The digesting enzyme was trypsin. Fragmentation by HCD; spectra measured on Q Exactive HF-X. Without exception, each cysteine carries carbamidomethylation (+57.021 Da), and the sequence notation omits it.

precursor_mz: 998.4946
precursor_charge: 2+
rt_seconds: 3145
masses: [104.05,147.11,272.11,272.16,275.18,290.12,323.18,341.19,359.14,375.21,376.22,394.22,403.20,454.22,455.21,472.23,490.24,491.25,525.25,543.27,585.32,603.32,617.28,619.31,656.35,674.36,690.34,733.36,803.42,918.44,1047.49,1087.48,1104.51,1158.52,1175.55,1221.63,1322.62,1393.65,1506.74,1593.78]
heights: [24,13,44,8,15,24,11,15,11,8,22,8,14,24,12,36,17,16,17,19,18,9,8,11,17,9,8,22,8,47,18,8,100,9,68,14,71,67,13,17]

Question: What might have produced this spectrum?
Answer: GTMLSIAFAGEGQNQDTGAK
Probability: 0.99

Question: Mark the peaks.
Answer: 104.05 is M immonium, 147.11 is y1, 272.11 is b3-H2O, 275.18 is y3, 290.12 is b3, 375.21 is a4, 376.22 is y4, 403.20 is b4, 472.23 is b5-H2O, 490.24 is b5, 491.25 is y5, 585.32 is b6-H2O, 619.31 is y6, 656.35 is b7-H2O, 674.36 is b7, 733.36 is y7, 803.42 is b8-H2O, 918.44 is y9, 1047.49 is y10, 1087.48 is y11-NH3, 1104.51 is y11, 1158.52 is y12-NH3, 1175.55 is y12, 1322.62 is y13, 1393.65 is y14, 1506.74 is y15, 1593.78 is y16

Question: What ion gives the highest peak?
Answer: m/z 1104.51 represents y11, namely the last 11 residues (GEGQNQDTGAK), charge 1+.

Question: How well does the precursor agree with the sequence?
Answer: Expected m/z 998.4757; deviation +19.0 ppm.

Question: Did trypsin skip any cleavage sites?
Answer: No missed cleavages.